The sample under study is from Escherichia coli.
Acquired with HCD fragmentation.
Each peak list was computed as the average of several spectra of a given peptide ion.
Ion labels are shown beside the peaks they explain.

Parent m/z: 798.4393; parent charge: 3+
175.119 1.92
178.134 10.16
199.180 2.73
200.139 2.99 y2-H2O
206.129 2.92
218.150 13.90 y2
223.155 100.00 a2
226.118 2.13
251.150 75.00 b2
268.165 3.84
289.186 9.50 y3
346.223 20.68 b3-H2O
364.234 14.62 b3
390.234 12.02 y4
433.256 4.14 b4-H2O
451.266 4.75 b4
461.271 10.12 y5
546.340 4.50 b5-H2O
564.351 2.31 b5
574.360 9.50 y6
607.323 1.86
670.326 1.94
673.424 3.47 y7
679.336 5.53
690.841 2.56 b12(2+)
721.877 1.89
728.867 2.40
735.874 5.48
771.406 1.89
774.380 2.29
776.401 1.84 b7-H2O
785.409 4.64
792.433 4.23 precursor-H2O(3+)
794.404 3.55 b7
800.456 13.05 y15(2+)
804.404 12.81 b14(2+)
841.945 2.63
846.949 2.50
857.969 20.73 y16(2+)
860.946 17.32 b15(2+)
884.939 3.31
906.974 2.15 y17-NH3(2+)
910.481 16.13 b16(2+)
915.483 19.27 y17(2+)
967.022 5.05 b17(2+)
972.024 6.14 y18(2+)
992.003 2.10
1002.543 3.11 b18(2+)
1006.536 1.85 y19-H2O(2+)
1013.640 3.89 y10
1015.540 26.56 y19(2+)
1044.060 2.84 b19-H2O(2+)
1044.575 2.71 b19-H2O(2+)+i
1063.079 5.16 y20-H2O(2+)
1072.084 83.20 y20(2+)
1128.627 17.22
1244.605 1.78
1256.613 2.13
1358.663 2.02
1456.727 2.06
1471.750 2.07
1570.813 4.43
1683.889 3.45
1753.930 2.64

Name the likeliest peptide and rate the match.
1. HIISIN[Deamidated]DLSRDDLNLVLATAAK, probability 0.99